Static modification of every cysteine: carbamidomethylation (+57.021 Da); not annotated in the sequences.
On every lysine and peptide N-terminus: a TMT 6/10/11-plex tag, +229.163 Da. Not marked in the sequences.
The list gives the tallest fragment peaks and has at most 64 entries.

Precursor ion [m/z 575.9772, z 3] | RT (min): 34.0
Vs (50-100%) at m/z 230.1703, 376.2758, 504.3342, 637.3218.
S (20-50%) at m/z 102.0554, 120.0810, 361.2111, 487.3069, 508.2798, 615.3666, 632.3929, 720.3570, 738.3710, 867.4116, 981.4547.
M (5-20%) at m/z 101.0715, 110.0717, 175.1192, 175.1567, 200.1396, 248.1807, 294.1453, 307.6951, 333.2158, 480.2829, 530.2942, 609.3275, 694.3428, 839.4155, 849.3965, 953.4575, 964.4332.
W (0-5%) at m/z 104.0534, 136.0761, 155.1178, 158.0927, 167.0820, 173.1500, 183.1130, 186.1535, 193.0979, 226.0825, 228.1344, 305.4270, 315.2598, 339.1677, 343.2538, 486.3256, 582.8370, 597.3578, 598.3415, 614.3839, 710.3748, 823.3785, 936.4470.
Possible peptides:
* MFETENLQQK (very strong)
Modified residues: only the fixed ones | Chemical formula: C70[13C]8H126N16[15N]2O23S | Precursor mass error: -4.4 ppm | Explained intensity: 86% | Cleavages seen: 9 of 9 | Source protein: Glutathione S-transferase rho (gstr, Q1L907) | Residues: 103-112 | Stretches of unproven order: none
Peak labels:
* 101.07 = immonium Q
* 102.06 = immonium E
* 104.05 = immonium M
* 120.08 = immonium F
* 200.14 = NL-CO internal
* 228.13 = NL internal
* 230.17 = cleaved tag
* 333.22 = a1
* 361.21 = b1
* 376.28 = y1
* 480.28 = a2
* 486.33 = y2-H2O
* 487.31 = y2-NH3
* 504.33 = y2
* 508.28 = b2
* 609.33 = a3
* 614.38 = y3-H2O
* 615.37 = y3-NH3
* 632.39 = y3
* 637.32 = b3
* 710.37 = a4
* 720.36 = b4-H2O
* 738.37 = b4
* 839.42 = a5
* 849.40 = b5-H2O
* 867.41 = b5
* 953.46 = a6
* 964.43 = b6-NH3
* 981.45 = b6

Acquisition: The specimen is from Danio rerio. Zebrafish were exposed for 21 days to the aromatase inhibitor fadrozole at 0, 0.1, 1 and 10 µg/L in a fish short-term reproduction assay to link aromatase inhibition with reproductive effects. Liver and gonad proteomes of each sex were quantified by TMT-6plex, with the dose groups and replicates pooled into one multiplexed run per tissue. The proteins had been digested by trypsin. MS used: Q Exactive.